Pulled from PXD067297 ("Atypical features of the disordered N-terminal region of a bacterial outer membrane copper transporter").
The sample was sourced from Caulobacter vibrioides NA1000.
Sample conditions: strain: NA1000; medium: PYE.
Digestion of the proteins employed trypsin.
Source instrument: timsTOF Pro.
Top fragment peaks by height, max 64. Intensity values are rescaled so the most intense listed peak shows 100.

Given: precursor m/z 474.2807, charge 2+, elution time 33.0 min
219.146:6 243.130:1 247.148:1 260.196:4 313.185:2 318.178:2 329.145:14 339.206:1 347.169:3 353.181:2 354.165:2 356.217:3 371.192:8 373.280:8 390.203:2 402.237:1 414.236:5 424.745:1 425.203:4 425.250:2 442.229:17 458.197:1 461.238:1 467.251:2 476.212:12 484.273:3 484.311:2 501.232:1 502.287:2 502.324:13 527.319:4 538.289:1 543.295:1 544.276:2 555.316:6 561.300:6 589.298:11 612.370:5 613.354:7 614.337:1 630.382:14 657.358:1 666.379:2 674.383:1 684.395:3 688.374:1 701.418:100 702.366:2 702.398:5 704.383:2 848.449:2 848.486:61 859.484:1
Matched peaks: {"260.196": "y2+ +IK", "373.280": "y3+ +L", "502.324": "y4+ +E", "630.382": "y5+ +Q", "701.418": "y6+ +A", "848.486": "y7+ +F", "424.745": "y7++", "247.148": "b2+ +VF", "318.178": "b3+ +A", "688.374": "b6+ +QEL", "484.311": "y4-H2O+", "612.370": "y5-H2O+", "613.354": "y5-NH3+", "684.395": "y6-NH3+", "219.146": "a2+", "329.145": "internal-AQE", "347.169": "internal-FAQ", "353.181": "internal-QEL-H2O", "356.217": "internal-ELI", "371.192": "internal-QEL", "442.229": "internal-AQEL", "476.212": "internal-FAQE", "484.273": "internal-QELI"}
Peptide candidates:
* VFAQELIK (confidence 0.99)
Modified residues: none
Formula: C45H74N10O12
Calculated mass: 946.5488 Da
Explained intensity: 79%
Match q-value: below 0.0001
Protein: 1-deoxy-D-xylulose-5-phosphate synthase (dxs, B8GXC4)
Taxon: Caulobacter vibrioides
Observed mass: 946.547 Da